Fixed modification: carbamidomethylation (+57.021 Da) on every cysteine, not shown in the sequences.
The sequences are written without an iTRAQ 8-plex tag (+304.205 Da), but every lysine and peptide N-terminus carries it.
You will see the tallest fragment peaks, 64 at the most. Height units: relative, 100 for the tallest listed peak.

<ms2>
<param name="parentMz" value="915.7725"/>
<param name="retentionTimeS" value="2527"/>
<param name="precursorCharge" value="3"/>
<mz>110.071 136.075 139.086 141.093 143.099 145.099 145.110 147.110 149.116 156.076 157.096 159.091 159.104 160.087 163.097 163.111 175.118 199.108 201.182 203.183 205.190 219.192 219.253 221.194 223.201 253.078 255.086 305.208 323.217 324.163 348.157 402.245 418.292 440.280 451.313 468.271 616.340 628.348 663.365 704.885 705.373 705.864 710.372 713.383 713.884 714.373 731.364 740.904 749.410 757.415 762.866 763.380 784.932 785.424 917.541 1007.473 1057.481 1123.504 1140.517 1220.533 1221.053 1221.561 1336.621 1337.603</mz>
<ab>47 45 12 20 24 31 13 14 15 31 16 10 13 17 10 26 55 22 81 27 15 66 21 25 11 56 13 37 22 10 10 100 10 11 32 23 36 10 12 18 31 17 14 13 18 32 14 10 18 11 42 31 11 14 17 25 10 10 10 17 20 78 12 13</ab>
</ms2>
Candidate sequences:
#1 YGGQFPSRPDN[Deamidated]VN[Deamidated]FEDVDGVAR (85%)
Mods: deamidation on N11 and deamidation on N13
Molecular formula: C113[13C]7H177N32[15N]O41
Theoretical neutral mass: 2744.2985 Da
Explained intensity: 31%
Bonds covered: 8 of 21
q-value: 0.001
Measured neutral mass: 2744.296 Da
Residues whose order the peaks leave open: G2-Q4, F5-N11, V12-N13, F14-E15, V17-D18, G19-A21
Peak labels:
175.118	y1 +R
402.245	y4 +GVA
616.340	y6 +VD
731.364	y7 +D
1007.473	y9 +FE
1221.561	y11 +VN[Deamidated]
468.271	b1 +Y
710.372	b4 +GGQ
762.866	b11^2
440.280	a1
136.075	immonium Y
305.208	cleaved tag

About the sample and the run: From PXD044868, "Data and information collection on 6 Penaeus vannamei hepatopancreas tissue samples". The biological material was derived from Penaeus vannamei. Enzymatic digestion was performed using trypsin. Data acquired on Q Exactive HF.